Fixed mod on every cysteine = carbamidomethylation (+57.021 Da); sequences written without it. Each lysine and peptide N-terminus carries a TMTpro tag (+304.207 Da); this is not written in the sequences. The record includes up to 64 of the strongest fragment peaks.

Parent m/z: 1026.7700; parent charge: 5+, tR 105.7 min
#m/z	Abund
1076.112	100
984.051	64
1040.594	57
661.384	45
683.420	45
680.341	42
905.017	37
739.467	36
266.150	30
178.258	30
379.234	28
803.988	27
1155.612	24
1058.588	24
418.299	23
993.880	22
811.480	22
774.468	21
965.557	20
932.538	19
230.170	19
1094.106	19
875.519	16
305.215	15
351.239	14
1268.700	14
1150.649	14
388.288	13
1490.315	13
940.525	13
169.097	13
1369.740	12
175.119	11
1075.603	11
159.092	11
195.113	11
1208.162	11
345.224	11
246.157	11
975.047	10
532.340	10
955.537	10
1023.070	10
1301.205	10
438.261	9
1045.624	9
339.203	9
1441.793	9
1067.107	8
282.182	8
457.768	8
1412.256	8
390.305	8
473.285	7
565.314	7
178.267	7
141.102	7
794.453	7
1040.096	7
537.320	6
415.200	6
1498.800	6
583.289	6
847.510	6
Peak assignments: 141.102 = internal AP-CO; 159.092 = immonium W; 169.097 = internal AP; 175.119 = y1; 195.113 = internal PP; 246.157 = y2; 266.150 = internal APP; 282.182 = internal LAP; 305.215 = whole tag; 339.203 = internal QPL; 345.224 = y3; 379.234 = internal LAPP; 390.305 = a1; 415.200 = internal LWD; 418.299 = b1; 473.285 = y4; 532.340 = b2; 565.314 = internal PPALW; 583.289 = internal PALWD; 661.384 = b3; 680.341 = internal PPALWD; 683.420 = y6; 739.467 = b8²⁺; 774.468 = b4; 794.453 = y7-NH3; 803.988 = b9²⁺; 811.480 = y7; 847.510 = b10²⁺; 875.519 = b5; 905.017 = b11²⁺; 932.538 = b6; 940.525 = y8; 955.537 = b12²⁺; 965.557 = y14²⁺; 975.047 = b13-H2O²⁺; 984.051 = b13²⁺; 993.880 = y24³⁺; 1023.070 = y15²⁺; 1040.594 = b14²⁺; 1045.624 = b7; 1058.588 = y16²⁺; 1067.107 = b15-H2O²⁺; 1076.112 = b15²⁺; 1094.106 = y17²⁺; 1150.649 = y18²⁺; 1155.612 = y10; 1208.162 = y19²⁺; 1268.700 = y11; 1301.205 = y20²⁺; 1369.740 = y12; 1441.793 = y23²⁺; 1490.315 = y24²⁺
Putative IDs:
- INELTGIKESDTGLAPPALWDLAADKQTLQSEQPLQVAR (99%)
Molecular formula: C209[13C]21H377N53[15N]6O71 | Monoisotopic mass: 5128.8230 Da | Precursor mass error: -1.8 ppm | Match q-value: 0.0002 | Protein match: 26S proteasome regulatory subunit 7 (Psmc2, P46471) | Residues: 59-97 | Taxon: Mus musculus | Measured neutral mass: 5128.814 Da

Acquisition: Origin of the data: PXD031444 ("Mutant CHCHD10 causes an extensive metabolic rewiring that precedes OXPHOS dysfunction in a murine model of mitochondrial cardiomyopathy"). The material is from Mus musculus. Proteins were proteolysed with trypsin. Spectra were recorded on Orbitrap Fusion Lumos using HCD fragmentation.